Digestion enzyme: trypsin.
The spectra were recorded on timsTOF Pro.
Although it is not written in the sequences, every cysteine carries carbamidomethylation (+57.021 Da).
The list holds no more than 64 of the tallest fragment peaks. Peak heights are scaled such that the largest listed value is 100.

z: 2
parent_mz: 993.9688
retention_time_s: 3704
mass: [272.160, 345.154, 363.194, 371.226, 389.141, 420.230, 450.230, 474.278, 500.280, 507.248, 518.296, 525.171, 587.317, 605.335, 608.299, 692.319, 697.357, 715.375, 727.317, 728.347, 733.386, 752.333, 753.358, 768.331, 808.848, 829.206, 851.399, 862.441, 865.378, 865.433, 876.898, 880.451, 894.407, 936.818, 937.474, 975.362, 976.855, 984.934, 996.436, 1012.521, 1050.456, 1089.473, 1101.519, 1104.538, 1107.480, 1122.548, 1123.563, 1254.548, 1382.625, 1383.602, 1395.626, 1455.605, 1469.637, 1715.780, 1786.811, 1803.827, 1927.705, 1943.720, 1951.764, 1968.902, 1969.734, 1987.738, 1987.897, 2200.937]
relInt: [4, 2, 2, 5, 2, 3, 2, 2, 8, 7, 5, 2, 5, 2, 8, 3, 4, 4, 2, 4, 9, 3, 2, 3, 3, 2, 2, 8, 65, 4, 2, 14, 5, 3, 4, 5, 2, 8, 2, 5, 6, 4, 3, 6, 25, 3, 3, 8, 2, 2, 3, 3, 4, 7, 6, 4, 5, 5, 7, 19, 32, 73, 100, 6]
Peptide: SIAVFSQFGGQPCTGSSTR
Probability correct: 99%
Other possibilities: n/a
Modifications: only the fixed ones; Calculated mass: 1985.9265 Da; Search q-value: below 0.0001; Residues the ladder does not order: S1-I2, G10-Q11, S17-R19
Identified fragments: y(3)+ +STR = 363.194; y(4)+ +S = 450.230; y(5)+ +G = 507.248; y(6)+ +T = 608.299; y(7)+ +C = 768.331; y(8)+ +P = 865.378; y(10)+ +GQ = 1050.456; y(11)+ +G = 1107.480; y(12)+ +F = 1254.548; y(13)+ +Q = 1382.625; y(14)+ +S = 1469.637; y(15)++ +F = 808.848; y(16)+ +V = 1715.780; y(17)+ +A = 1786.811; b(3)+ +SIA = 272.160; b(4)+ +V = 371.226; b(5)+ +F = 518.296; b(6)+ +S = 605.335; b(7)+ +Q = 733.386; b(8)+ +F = 880.451; b(9)+ +G = 937.474; b(11)+ +GQ = 1122.548; y(11)-H2O+ = 1089.473; b(5)-H2O+ = 500.280; b(6)-H2O+ = 587.317; b(7)-H2O+ = 715.375; b(8)-H2O+ = 862.441; b(11)-H2O+ = 1104.538